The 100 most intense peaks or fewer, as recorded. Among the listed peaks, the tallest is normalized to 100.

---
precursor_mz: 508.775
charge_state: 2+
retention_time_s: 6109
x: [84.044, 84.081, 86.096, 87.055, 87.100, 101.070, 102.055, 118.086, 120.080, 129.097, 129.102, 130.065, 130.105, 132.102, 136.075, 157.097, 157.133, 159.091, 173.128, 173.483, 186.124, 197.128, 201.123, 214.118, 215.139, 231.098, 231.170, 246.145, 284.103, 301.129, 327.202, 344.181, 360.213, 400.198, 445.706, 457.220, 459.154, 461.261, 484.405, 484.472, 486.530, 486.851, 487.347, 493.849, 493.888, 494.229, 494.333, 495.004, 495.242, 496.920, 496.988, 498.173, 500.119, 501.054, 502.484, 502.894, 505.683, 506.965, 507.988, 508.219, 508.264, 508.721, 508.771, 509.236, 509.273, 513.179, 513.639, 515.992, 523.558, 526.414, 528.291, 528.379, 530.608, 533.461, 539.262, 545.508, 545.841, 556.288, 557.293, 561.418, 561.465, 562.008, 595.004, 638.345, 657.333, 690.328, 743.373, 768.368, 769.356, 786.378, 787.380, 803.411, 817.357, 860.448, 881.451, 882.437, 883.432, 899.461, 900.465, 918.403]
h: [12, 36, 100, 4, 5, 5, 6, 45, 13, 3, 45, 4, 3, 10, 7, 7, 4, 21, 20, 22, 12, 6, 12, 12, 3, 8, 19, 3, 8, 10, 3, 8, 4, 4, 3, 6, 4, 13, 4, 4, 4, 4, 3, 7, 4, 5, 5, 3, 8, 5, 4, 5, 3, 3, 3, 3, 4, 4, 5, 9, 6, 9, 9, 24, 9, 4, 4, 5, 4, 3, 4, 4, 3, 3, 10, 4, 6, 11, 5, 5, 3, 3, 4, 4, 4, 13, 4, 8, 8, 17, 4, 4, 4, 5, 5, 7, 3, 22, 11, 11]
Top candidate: GVWNVTELV, 99%
PTMs: none
Backbone bonds with an ion: 6 of 8
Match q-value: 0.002
Protein: Nuclear factor 1 X-type (NFIX, Q14938)
Location: 220-228
Organism: Homo sapiens
Precursor neutral mass: 1015.535 Da
Peak assignments: imm(E-H2O) = 84.044 | imm(L/I) = 86.096 | imm(N) = 87.055 | imm(L/I) isotope = 87.100 | imm(E) = 102.055 | y1 = 118.086 | a2 = 129.102 | a2 isotope = 130.105 | b2 = 157.097 | imm(W) = 159.091 | int(VT-CO) = 173.128 | int(NV-CO) = 186.124 | int(VT) = 201.123 | int(NV) = 214.118 | int(TE) = 231.098 | y2 = 231.170 | int(WN) = 301.129 | int(TEL) = 344.181 | y3 = 360.213 | int(VWN) = 400.198 | b4 = 457.220 | y4 = 461.261 | prec^2+ = 508.771 | prec^2+ isotope = 509.273 | a5 = 528.291 | b5-NH3 = 539.262 | b5 = 556.288 | b5 isotope = 557.293 | b6 = 657.333 | b7-H2O = 768.368 | b7-NH3 = 769.356 | b7 = 786.378 | b7 isotope = 787.380 | y7 = 860.448 | b8-H2O = 881.451 | b8-NH3 = 882.437 | b8 = 899.461 | b8 isotope = 900.465

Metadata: Taxonomy: Homo sapiens. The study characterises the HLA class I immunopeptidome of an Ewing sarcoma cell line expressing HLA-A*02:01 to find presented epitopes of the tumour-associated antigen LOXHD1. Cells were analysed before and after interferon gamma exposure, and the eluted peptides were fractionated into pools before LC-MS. Recorded for this sample: run type: fraction series; strain: SK-N-MC expressing HLA-A*02:01; material: cells; health: Ewing sarcoma; treatment: interferon gamma; dose: 100 IU/mL; time: 24 h; extract: HLA class I peptides (bb7.2 immunoprecipitation); fraction: 5. No enzymatic digestion preceded the measurement of these peptides. MS/MS on Orbitrap Fusion, fragmentation by HCD.